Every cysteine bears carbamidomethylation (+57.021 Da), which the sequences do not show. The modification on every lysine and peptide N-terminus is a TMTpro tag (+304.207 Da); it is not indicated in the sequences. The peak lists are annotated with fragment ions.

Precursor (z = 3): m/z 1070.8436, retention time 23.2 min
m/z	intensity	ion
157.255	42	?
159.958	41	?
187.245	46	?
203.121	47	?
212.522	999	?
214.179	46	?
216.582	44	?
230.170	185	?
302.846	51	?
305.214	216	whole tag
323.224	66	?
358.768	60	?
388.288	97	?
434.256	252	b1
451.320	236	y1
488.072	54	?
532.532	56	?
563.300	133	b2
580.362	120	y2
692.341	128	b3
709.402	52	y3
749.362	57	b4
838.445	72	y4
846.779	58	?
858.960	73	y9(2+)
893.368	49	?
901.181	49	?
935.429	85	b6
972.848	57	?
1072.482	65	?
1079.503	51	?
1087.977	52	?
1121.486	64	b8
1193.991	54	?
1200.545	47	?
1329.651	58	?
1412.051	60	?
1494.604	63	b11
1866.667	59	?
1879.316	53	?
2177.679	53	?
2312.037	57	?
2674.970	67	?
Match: EEEGGEGEEEDTKESEEEEK (0.99)
Formula: C113[13C]21H211N25[15N]6O58
Precursor error: +1.5 ppm
Protein match: Neurofilament light polypeptide (Nefl, P19527)
Protein positions: 508-527
Taxon: Rattus norvegicus

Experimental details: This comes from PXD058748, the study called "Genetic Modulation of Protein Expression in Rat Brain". Organism: Rattus norvegicus. The sample: material: whole brain. The protein sample was treated with trypsin for digestion. Spectra were recorded on Orbitrap Fusion using HCD fragmentation.